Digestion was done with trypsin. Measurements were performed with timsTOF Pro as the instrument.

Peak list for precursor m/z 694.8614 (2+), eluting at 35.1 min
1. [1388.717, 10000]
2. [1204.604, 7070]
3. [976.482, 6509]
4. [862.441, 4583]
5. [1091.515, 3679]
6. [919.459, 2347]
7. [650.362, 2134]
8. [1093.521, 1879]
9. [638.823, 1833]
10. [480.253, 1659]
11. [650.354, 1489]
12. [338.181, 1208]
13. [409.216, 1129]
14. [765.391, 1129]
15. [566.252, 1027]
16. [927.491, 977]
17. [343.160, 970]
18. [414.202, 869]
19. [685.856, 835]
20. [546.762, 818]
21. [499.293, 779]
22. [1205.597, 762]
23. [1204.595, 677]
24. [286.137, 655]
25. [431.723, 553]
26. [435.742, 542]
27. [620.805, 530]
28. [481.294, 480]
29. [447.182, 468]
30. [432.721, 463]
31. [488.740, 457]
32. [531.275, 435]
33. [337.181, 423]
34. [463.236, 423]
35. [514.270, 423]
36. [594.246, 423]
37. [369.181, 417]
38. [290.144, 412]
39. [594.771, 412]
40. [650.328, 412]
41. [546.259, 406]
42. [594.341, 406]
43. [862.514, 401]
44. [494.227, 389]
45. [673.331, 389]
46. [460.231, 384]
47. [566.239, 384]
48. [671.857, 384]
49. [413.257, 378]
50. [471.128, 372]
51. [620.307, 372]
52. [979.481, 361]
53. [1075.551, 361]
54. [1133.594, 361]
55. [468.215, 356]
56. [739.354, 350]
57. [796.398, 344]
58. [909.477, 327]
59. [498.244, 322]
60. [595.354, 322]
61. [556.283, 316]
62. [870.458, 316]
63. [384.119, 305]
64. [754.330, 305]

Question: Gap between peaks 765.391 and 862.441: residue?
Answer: The distance between the peaks is 97.050, which fits the residue mass of proline (P), 97.053.

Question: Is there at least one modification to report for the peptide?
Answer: No modifications to list.

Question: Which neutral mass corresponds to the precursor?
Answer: A neutral mass of 1387.708 Da follows from (m/z − 1.00728) × 2.

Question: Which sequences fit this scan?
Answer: LALDGGPDGLAAYR (confident, 99%)

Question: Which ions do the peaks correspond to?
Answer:
int(LDG)	286.137
y2	338.181
int(LDGG)	343.160
y3	409.216
y8++	431.723
y9++	460.231
y4-NH3	463.236
y4	480.253
y10++	488.740
y11++	546.259
y6	650.362
p-H2O++	685.856
b8	739.354
y7	765.391
b9	796.398
y8	862.441
b10	909.477
y9	919.459
y10	976.482
y11	1091.515
y12	1204.595
y12 M+1	1205.597
p	1388.717

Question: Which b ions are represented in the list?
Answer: b8, b9 and b10.

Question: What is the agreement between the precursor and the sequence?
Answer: The m/z should be 694.8621 in theory, so the error is -1.0 ppm.

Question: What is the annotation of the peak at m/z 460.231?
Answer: You are looking at y9++ at m/z 460.231, which corresponds to the last 9 residues (GPDGLAAYR), charge 2+.